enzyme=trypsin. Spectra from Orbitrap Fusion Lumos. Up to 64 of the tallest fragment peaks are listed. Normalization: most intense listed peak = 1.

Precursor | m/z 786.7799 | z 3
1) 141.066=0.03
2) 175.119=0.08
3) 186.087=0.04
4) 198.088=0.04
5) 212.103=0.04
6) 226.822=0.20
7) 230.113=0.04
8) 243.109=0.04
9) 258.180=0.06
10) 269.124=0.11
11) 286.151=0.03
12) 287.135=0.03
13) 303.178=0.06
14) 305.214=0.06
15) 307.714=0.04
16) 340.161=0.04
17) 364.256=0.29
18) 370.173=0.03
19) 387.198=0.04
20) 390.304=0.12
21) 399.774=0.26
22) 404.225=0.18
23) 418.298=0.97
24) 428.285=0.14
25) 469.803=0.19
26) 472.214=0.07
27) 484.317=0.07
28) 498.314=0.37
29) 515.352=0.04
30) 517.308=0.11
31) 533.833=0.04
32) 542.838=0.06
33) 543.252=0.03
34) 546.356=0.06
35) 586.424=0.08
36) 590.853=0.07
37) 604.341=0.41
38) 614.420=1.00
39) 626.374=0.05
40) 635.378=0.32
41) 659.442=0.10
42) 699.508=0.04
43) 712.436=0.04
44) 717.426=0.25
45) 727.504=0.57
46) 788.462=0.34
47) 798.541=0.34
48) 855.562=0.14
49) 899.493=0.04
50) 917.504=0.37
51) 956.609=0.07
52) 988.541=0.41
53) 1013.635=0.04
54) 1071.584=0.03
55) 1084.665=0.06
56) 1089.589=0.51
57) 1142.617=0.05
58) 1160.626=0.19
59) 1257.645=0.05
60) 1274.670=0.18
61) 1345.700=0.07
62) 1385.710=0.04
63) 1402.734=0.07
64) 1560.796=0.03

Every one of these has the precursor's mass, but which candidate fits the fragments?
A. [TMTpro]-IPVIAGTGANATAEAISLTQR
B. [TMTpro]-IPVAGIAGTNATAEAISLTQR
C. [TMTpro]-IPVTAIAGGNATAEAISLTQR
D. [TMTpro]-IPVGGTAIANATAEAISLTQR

A, i.e. [TMTpro]-IPVIAGTGANATAEAISLTQR.

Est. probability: 0.99
Ions assigned:
m/z 175.119: y1
m/z 303.178: y2
m/z 404.225: y3
m/z 517.308: y4
m/z 604.341: y5
m/z 717.426: y6
m/z 788.462: y7
m/z 917.504: y8
m/z 988.541: y9
m/z 1089.589: y10
m/z 1160.626: y11
m/z 1274.670: y12
m/z 1345.700: y13
m/z 1402.734: y14
m/z 1560.796: y16
m/z 418.298: b1
m/z 515.352: b2
m/z 614.420: b3
m/z 727.504: b4
m/z 798.541: b5
m/z 855.562: b6
m/z 956.609: b7
m/z 1013.635: b8
m/z 1084.665: b9
m/z 286.151: y2-NH3
m/z 387.198: y3-NH3
m/z 899.493: y8-H2O
m/z 1071.584: y10-H2O
m/z 1142.617: y11-H2O
m/z 1257.645: y12-NH3
m/z 1385.710: y14-NH3
m/z 390.304: a1
m/z 586.424: a3
m/z 699.508: a4
m/z 186.087: internal-AN
m/z 212.103: internal-TQ-H2O
m/z 230.113: internal-TQ
m/z 243.109: internal-GAN
m/z 269.124: internal-NAT-H2O
m/z 287.135: internal-NAT
m/z 305.214: tag ion